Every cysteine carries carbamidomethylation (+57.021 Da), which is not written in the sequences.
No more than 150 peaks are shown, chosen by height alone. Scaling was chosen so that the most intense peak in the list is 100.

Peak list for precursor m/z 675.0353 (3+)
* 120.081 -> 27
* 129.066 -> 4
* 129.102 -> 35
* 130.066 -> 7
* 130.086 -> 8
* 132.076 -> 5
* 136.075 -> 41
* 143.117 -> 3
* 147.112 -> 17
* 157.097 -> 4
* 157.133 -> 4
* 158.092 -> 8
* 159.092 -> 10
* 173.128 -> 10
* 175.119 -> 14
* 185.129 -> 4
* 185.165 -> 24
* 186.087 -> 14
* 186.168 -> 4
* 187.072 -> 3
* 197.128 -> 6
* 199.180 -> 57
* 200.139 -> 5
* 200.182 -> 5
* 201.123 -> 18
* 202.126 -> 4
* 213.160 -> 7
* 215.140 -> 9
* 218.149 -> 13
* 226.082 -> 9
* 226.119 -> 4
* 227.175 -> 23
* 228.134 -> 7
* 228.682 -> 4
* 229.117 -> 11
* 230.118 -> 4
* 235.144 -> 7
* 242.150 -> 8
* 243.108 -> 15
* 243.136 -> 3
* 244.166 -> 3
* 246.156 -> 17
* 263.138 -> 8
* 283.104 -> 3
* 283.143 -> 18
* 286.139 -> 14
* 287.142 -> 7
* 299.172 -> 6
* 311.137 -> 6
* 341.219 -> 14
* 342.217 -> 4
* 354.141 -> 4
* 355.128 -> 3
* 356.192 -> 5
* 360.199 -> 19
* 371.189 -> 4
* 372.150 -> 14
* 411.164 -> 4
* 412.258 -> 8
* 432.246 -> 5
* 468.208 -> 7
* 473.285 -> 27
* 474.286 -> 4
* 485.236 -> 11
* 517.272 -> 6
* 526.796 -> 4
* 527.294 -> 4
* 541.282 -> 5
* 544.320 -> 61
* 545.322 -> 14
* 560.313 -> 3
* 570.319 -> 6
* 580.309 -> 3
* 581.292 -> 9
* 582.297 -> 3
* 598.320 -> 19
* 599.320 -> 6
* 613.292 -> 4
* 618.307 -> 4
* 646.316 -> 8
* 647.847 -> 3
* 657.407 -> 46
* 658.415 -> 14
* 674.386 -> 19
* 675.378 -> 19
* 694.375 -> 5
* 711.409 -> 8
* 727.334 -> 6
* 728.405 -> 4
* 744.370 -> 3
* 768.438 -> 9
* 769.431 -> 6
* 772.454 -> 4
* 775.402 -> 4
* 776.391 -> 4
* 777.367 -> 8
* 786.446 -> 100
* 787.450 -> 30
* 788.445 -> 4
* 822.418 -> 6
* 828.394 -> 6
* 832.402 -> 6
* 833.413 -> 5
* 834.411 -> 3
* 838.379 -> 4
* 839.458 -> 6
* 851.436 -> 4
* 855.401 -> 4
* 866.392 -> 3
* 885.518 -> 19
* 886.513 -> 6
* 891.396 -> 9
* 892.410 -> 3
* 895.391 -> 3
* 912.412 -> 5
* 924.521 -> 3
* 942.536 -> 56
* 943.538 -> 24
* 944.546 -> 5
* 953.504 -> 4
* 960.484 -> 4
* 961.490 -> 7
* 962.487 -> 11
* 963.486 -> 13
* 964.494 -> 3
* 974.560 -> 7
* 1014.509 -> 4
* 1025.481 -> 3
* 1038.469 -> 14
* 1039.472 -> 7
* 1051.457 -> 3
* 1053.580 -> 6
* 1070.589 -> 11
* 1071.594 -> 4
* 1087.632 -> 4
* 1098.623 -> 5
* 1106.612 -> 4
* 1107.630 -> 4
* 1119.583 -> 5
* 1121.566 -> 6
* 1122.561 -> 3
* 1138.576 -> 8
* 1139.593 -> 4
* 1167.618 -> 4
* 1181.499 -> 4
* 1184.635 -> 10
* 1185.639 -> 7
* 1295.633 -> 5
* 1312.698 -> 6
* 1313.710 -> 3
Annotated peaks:
y1 175.119
y2 246.156
y3 360.199
y4 473.285
y5 544.320
y6 657.407
y7 786.446
y8 885.518
y9 942.536
y10 1070.589
y11 1184.635
y12 1312.698
b2 227.175
b3 341.219
b4 412.258
b6 598.320
b7 711.409
b8 839.458
b9 953.504
b11 1138.576
y1-NH3 158.092
y5-NH3 527.294
y7-H2O 768.438
y9-H2O 924.521
y10-H2O 2+ 526.796
y11-NH3 1167.618
y12-H2O 2+ 647.847
b6-H2O 580.309
b6-NH3 581.292
b7-NH3 694.375
b11-NH3 1121.566
a2 199.180
int AG 129.066
int GV-CO 129.102
int GV 157.097
int IA-CO 157.133
int IA 185.129
int NA 186.087
int GE 187.072
int IN-CO 200.139
int VE-CO 201.123
int EI-CO 215.140
int IN 228.134
int VE 229.117
int IQ 242.150
int QN 243.108
int EI 243.136
int GVE 286.139
int INA 299.172
int IQN 356.192
int EIQ 371.189
int NAGE 372.150
int EIQN 485.236
a2 M+1 200.182
int VE-CO M+1 202.126
int VE M+1 230.118
y4 M+1 474.286
y5 M+1 545.322
b6-NH3 M+1 582.297
b6 M+1 599.320
y6 M+1 658.415
y7 M+1 787.450
y9 M+1 943.538
y9 M+2 944.546
y10 M+1 1071.594
b11-NH3 M+1 1122.561
y11 M+1 1185.639
y12 M+1 1313.710
Top candidate: LINAGEIQNQGVEIALNAR (prob. 99%)
Modifications: none; Elemental formula: C86H147N27O29; Mass error: -0.9 ppm; Explained intensity: 61%; Bond coverage: 16 of 18

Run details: Proteins were cut into peptides with trypsin. Fragmentation was carried out by HCD, with Q Exactive HF as the instrument.